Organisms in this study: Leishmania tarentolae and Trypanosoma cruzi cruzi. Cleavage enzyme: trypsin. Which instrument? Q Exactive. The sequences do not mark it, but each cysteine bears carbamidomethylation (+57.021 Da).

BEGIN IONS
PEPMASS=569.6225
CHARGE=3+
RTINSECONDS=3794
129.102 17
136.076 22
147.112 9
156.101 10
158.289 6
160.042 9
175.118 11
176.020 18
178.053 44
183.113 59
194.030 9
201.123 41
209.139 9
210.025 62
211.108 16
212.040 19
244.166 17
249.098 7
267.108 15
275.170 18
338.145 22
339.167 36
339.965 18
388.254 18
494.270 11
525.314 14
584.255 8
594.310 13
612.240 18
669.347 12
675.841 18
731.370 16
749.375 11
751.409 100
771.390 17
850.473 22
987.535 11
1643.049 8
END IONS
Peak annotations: y1 +K = 147.112, y3 +GA = 275.170, y4 +L = 388.254, y5 +H = 525.314, y7 +PE = 751.409, y8 +V = 850.473, y9 +H = 987.535, y9^2 = 494.270, y11^2 +AE = 594.310, y12^2 +Y = 675.841, y1-H2O = 129.102, b2-H2O = 211.108, b3-H2O = 339.167, a2 = 201.123, internal EH-H2O = 249.098, internal EH = 267.108, internal AEH = 338.145, imm Y = 136.076
Interpretation: EVQYAEHVPEHLGAK
Est. probability: 0.99
Molecular formula: C76H115N21O24 | Precursor error: +1.9 ppm | Bond coverage: 9 of 14 | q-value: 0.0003 | Measured neutral mass: 1705.846 Da | Stretches of unproven order: E1-Q3, A5-E6, P9-E10, G13-A14